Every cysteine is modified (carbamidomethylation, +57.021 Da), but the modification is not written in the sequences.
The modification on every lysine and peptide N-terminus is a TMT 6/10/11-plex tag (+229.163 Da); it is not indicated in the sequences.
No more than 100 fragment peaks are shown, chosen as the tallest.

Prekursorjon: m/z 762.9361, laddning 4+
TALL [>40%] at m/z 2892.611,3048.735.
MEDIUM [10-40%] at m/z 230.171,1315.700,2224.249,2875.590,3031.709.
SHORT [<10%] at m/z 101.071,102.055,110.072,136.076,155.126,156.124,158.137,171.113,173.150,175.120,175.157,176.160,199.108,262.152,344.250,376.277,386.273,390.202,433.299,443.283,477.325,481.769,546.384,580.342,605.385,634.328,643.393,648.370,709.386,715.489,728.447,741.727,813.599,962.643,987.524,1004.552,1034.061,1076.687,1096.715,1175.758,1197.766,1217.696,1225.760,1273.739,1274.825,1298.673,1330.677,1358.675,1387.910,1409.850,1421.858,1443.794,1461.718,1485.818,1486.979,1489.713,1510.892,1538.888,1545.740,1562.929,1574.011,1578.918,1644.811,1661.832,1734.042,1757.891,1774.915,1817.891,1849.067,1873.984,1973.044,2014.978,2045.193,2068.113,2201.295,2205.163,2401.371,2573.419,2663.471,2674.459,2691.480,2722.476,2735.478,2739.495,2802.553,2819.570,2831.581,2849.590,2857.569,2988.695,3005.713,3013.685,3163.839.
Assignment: RFDAERPVDCSVIVVNKQTK 99%
Modified residues: only the fixed ones
Chemical formula: C125[13C]12H229N34[15N]3O38S
Calculated monoisotopic mass: 3047.7159 Da
Precursor mass error: -0.2 ppm
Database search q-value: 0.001
Source protein: Nuclear receptor coactivator 5 (NCOA5, Q9HCD5)
Organism: Homo sapiens
Residues the ladder does not order: F2-D3, A4-E5, P7-V8
Marked peaks: 3048.735 precursor; 230.171 tag ion; 1315.700 b_9; 2401.371 y_17; 1734.042 y_11; 648.370 b_3; 376.277 y_1; 1298.673 b_9-NH3; 1004.552 b_6; 1387.910 y_8; 1076.687 y_5; 1175.758 y_6; 477.325 y_2; 1274.825 y_7; 2045.193 y_14; 1661.832 b_12; 2663.471 y_19; 605.385 y_3; 102.055 imm. E; 987.524 b_6-NH3; 386.273 b_1; 1849.067 y_12; 962.643 y_4; 2201.295 y_15; 1873.984 b_14; 1774.915 b_13; 101.071 imm. Q; 1644.811 b_12-NH3; 1757.891 b_13-NH3; 1486.979 y_9; 1545.740 b_11-NH3; 1973.044 b_15; 1574.011 y_10

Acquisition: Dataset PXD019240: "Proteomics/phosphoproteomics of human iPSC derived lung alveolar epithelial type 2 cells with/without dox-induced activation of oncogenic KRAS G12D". Material from Homo sapiens was analysed. The sample: strain: iPSC line with NKX2-1 GFP and SFTPC tdTomato reporters; material: iPSC-derived alveolar epithelial type 2 cells; genotype: doxycycline-inducible KRAS G12D in AAVS1; extract: whole proteome; tmt mix: doxycycline vs vehicle. Digestion: trypsin. Instrument: Q Exactive HF-X. Where isotope peaks gave a fragment's charge, it was converted to its singly charged m/z.